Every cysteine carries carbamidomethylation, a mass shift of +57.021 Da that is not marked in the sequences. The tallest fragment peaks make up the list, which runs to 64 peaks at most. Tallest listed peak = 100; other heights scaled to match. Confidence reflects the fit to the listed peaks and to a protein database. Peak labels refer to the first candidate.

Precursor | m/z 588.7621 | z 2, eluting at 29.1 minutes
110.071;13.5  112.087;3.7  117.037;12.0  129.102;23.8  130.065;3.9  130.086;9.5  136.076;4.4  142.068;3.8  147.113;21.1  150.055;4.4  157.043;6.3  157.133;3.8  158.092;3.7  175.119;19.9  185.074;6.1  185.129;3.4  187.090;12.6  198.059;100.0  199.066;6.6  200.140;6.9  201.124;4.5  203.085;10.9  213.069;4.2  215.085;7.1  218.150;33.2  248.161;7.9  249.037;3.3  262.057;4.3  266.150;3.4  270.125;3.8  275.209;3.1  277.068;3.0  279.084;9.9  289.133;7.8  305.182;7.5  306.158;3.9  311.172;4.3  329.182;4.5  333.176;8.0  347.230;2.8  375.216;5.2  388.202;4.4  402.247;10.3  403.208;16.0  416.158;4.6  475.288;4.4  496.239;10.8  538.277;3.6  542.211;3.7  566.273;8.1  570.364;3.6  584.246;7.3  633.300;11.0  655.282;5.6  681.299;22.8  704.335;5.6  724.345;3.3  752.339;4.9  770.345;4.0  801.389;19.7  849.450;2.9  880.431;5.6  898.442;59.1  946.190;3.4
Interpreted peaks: 147.113 [y1 +K]; 218.150 [y2 +A]; 333.176 [y3 +D]; 496.239 [y4 +Y]; 633.300 [y5 +H]; 704.335 [y6 +A]; 801.389 [y7 +P]; 898.442 [y8 +P]; 279.084 [b2 +MM[+15.9949]]; 129.102 [y1-H2O]; 130.086 [y1-NH3]; 200.140 [y2-H2O]; 201.124 [y2-NH3]; 880.431 [y8-H2O]; 215.085 [b2-CH4SO]; 266.150 [int(PPA)]; 306.158 [int(PAH)]; 403.208 [int(PPAH)]; 416.158 [int(HYD)]; 566.273 [int(PPAHY)]; 584.246 [int(PAHYD)]; 655.282 [int(PAHYDA)]; 681.299 [int(PPAHYD)]; 110.071 [Imm-H]; 136.076 [Imm-Y]
Candidate peptides: {"MM[+15.9949]PPAHYDAK": "medium", "M[+15.9949]MPPAHYDAK": "very low"}
From protein: Annexin A6 (ANXA6, P08133)
Protein's organism: Homo sapiens

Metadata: The biological material was derived from Homo sapiens. The sample: clinical group: histologically normal; time: adult; material: liver; extract: basic reversed-phase peptide fractionation; method: basic reversed-phase fractionation, LTQ Orbitrap Elite; fraction: 04. Peptide fragmentation: HCD.